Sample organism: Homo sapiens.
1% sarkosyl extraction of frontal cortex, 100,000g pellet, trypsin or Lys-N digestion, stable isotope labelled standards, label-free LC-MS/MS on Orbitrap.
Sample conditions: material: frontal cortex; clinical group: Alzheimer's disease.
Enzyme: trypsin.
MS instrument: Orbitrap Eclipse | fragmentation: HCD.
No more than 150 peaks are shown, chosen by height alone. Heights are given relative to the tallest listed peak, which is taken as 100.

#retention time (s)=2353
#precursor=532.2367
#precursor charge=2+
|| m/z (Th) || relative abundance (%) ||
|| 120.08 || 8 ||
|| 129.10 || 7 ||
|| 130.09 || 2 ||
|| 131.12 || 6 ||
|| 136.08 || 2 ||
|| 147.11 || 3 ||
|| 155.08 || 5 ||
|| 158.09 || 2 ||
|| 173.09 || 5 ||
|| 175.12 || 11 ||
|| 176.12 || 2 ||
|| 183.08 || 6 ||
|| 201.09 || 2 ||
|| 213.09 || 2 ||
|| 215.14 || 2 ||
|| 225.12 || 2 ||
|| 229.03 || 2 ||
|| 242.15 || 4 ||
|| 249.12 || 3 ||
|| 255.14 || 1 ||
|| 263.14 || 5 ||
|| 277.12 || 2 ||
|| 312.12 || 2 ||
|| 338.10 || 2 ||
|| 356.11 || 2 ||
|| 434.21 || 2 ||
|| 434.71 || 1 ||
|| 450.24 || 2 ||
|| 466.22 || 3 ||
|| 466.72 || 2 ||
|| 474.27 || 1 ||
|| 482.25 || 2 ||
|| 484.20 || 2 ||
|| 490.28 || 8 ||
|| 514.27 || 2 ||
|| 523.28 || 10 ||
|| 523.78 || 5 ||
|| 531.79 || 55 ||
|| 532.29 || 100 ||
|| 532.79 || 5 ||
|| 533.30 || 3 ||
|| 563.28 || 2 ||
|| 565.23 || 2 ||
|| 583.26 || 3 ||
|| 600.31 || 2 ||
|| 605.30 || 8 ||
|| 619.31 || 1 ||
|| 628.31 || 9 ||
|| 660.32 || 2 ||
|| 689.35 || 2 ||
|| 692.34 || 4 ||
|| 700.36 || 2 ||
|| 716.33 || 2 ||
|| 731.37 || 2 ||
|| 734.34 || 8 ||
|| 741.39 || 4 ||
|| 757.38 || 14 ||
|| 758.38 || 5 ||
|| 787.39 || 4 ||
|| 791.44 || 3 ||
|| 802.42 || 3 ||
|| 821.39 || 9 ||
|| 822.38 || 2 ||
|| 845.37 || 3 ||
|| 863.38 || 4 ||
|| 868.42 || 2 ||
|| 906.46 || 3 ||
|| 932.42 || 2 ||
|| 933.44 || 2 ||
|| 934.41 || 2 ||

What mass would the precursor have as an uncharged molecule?
First m/z − 1.00728, then × 2: 1062.459 Da.

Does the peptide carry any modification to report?
Nope.

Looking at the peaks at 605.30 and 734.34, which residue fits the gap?
Difference 129.04, in line with glutamate (E) (residue mass 129.04).

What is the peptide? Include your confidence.
EAEEDARPF
Estimated confidence: secure, 99%

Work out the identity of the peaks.
120.08 = imm. F, 173.09 = a2, 183.08 = b2-H2O, 201.09 = b2, 263.14 = y2, 312.12 = b3-H2O, 490.28 = y4, 605.30 = y5, 716.33 = y6-H2O, 734.34 = y6, 863.38 = y7

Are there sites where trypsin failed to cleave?
None present.

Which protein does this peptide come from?
Kinase non-catalytic C-lobe domain-containing protein 1 (KNDC1, Q76NI1), residues 1389 to 1397.

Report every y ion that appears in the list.
y2, y4, y5, y6 and y7.